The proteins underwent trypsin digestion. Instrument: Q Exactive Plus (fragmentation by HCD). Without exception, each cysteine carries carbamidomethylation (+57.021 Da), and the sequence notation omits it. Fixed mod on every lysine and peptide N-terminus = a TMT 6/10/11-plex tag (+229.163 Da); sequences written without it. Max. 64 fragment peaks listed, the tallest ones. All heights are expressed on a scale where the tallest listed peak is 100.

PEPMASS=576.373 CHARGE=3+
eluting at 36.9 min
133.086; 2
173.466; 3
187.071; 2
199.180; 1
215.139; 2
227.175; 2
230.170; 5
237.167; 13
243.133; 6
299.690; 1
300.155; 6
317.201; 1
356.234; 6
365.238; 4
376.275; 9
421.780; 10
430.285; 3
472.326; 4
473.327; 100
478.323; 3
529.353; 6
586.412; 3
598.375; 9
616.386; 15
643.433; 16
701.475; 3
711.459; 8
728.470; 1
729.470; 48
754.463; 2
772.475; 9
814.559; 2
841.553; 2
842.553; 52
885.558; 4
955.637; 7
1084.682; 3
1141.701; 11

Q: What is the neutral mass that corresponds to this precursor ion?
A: 1726.097 Da, the result of (m/z minus 1.00728) times 3.

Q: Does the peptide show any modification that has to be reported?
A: No, none to report.

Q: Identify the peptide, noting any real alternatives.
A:
1. SLVSLLLEGLPK	0.99

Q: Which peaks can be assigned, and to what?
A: internal EG = 187.071, internal LL-CO = 199.180, internal LE-CO = 215.139, internal LL = 227.175, whole tag = 230.170, y2++ = 237.167, internal LE = 243.133, internal LEG = 300.155, b1+ = 317.201, y1+ = 376.275, b2+ = 430.285, y2+ = 473.327, b3+ = 529.353, y3+ = 586.412, b4-H2O+ = 598.375, b4+ = 616.386, y4+ = 643.433, a5+ = 701.475, b5-H2O+ = 711.459, b5+ = 729.470, y5-H2O+ = 754.463, y5+ = 772.475, a6+ = 814.559, b6+ = 842.553, y6+ = 885.558, b7+ = 955.637, b8+ = 1084.682, b9+ = 1141.701

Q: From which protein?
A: Uncharacterized protein (CTHT_0007050, G0RYK8, Chaetomium thermophilum), residues 281 to 292.

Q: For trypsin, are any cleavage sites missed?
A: Missed sites: 0.